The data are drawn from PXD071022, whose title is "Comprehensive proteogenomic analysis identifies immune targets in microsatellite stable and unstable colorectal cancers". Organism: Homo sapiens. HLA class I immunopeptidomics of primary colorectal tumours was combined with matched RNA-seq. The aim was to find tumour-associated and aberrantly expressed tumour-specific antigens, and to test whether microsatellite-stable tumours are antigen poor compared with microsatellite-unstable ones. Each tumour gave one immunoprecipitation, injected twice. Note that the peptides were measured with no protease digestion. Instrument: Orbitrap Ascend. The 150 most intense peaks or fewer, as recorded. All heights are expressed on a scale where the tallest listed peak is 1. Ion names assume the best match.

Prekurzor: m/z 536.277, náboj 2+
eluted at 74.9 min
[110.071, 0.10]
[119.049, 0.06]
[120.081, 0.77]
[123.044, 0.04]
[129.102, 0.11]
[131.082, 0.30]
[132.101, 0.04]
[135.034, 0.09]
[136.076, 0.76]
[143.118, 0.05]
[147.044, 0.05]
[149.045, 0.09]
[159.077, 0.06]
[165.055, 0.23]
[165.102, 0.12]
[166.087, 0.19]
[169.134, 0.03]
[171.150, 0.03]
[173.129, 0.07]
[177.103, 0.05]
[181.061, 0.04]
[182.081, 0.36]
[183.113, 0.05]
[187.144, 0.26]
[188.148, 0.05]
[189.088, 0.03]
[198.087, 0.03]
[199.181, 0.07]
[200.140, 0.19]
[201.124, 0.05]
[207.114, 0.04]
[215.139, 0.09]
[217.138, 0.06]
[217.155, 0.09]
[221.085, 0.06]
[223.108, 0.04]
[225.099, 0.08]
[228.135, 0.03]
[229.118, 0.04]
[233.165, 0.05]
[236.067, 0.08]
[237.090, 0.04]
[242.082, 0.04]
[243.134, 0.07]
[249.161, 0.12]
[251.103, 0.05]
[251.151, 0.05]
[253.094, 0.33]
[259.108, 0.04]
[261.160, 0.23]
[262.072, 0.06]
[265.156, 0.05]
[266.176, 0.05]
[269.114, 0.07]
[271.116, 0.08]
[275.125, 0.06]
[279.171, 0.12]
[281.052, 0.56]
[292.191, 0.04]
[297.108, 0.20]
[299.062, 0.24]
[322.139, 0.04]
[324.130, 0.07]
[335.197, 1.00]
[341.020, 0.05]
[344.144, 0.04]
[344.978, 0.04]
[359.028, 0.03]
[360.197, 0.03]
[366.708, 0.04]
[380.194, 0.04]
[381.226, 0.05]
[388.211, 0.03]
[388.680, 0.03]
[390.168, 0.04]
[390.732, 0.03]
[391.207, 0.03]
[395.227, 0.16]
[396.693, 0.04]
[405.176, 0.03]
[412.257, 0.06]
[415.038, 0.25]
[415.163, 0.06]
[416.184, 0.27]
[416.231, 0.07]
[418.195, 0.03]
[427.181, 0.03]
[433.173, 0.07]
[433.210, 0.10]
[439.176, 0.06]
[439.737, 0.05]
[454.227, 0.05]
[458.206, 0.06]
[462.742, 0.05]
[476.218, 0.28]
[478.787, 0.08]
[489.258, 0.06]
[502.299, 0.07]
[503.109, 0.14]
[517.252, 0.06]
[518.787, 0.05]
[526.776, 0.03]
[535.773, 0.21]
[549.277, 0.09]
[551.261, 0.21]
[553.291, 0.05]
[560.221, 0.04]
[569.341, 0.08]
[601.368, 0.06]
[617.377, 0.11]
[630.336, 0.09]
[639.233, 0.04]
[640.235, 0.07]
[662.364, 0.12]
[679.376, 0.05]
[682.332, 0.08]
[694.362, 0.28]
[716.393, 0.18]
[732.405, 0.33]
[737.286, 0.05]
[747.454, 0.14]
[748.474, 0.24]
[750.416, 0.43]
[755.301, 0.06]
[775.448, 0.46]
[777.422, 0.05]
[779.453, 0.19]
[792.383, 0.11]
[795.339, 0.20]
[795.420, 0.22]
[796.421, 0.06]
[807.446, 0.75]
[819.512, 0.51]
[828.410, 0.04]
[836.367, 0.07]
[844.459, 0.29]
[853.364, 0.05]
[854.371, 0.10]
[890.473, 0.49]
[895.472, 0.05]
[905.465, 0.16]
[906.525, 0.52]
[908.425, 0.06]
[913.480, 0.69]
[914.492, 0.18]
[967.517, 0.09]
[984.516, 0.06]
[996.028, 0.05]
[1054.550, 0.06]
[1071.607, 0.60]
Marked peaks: a2 = 131.082; Imm-Y = 136.076; b2 = 159.077; y1 = 182.081; y2 = 297.108; b3 = 322.139; y6-18(2+) = 366.708; YAR internal = 391.207; b5 = 549.277; b6 = 662.364; y5 = 679.376; y6-18 = 732.405; a7 = 747.454; y6 = 750.416; b7 = 775.448; b8 = 890.473; y7-18 = 895.472; y7 = 913.480; y8 = 984.516
Candidate: SAYARLIDY
Estimated probability: 99%
Modified residues: none
Elemental formula: C49H74N12O15
Organism: Homo sapiens